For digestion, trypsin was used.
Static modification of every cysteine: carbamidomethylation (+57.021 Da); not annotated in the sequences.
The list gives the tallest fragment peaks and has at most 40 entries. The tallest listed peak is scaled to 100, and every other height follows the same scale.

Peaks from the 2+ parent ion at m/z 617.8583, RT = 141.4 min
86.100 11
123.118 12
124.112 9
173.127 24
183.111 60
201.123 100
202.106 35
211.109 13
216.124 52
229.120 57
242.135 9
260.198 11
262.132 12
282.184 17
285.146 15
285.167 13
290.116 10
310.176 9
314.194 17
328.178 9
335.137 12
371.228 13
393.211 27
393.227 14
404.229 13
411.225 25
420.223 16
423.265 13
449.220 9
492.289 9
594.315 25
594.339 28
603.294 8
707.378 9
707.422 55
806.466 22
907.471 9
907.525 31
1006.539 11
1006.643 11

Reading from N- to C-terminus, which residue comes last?
The residue is lysine (K).

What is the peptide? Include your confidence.
EVVTVLGNYLK
Probability: 0.99

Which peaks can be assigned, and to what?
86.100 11 n/a
123.118 12 n/a
124.112 9 n/a
173.127 24 n/a
183.111 60 n/a
201.123 100 a2
202.106 35 n/a
211.109 13 b2-H2O
216.124 52 n/a
229.120 57 b2
242.135 9 n/a
260.198 11 y2
262.132 12 n/a
282.184 17 n/a
285.146 15 n/a
285.167 13 n/a
290.116 10 n/a
310.176 9 b3-H2O
314.194 17 n/a
328.178 9 b3
335.137 12 int(GNY)
371.228 13 int(TVLG)
393.211 27 n/a
393.227 14 n/a
404.229 13 n/a
411.225 25 b4-H2O
420.223 16 n/a
423.265 13 y3
449.220 9 n/a
492.289 9 n/a
594.315 25 y5
594.339 28 n/a
603.294 8 n/a
707.378 9 n/a
707.422 55 y6
806.466 22 y7
907.471 9 n/a
907.525 31 y8
1006.539 11 n/a
1006.643 11 n/a

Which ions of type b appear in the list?
b2 and b3.

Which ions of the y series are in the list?
y2, y3, y5, y6, y7 and y8.